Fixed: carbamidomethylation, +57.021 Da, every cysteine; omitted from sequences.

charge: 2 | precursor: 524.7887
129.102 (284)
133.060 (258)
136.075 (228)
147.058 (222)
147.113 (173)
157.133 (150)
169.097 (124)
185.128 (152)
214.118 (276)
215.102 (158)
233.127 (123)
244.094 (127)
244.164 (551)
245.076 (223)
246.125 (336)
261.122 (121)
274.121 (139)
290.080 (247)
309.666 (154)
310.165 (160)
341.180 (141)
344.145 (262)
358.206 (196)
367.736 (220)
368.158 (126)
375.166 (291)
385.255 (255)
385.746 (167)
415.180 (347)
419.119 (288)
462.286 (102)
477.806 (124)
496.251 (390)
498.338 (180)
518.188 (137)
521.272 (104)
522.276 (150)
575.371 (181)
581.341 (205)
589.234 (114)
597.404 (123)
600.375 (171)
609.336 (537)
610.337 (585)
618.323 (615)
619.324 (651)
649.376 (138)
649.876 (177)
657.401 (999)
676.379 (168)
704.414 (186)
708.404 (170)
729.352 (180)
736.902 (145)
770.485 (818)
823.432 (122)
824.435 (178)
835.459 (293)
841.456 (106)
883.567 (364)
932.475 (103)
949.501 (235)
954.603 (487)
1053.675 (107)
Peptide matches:
1. VNMELTTLK (prob. 0.90)
Calculated mass: 1047.5634 Da
Mass error: -0.6 ppm
Intensity explained: 12%
Source protein: Kinesin heavy chain (unc-116, P34540)
Position in protein: 658-666
Organism: Caenorhabditis elegans
Residues the ladder does not order: T6-L8
Assignments: 129.102: y1-H2O, 147.113: y1, 214.118: b2, 462.286: y4, 575.371: y5, 704.414: y6, 835.459: y7, 932.475: y8-NH3, 949.501: y8

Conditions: Species: Caenorhabditis elegans. Sample conditions: material: embryos; treatment: heat stress (26 °C); extract: GFP-Trap immunoprecipitation. The protease used was trypsin. MS instrument: Orbitrap Exploris 480 | fragmentation: HCD.